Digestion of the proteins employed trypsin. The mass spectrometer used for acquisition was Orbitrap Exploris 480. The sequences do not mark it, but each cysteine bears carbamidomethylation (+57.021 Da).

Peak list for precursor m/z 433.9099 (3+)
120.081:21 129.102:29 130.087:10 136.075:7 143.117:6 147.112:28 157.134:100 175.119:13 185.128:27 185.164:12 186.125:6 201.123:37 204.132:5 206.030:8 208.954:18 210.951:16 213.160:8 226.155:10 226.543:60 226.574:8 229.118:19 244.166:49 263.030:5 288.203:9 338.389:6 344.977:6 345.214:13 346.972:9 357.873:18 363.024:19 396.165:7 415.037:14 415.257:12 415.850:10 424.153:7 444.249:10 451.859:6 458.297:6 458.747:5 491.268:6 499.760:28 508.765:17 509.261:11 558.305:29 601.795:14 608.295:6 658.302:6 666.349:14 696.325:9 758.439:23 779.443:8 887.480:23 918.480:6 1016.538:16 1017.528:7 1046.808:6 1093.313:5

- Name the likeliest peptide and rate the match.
  1) ALVEEGKN(deam)ITPK	98%

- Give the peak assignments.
  129.10 -> y1-H2O, 130.09 -> y1-NH3, 147.11 -> y1, 157.13 -> a2, 185.13 -> b2, 185.16 -> internal-LV-CO, 186.13 -> internal-GK, 201.12 -> internal-VE-CO, 213.16 -> internal-LV, 226.16 -> y2-H2O, 229.12 -> internal-VE, 244.17 -> y2, 345.21 -> y3, 444.25 -> y8++, 458.30 -> y4, 499.76 -> y9-H2O++, 508.77 -> y9++, 558.31 -> y10++, 758.44 -> y7, 887.48 -> y8, 1016.54 -> y9

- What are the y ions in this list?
  y1, y2, y3, y4, y7, y8, y9 and y10.

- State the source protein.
  Saccharopine dehydrogenase [NADP(+), L-glutamate-forming] (FOMPIDRAFT_1026538, S8DL08, Fomitopsis schrenkii), residues 282 to 293.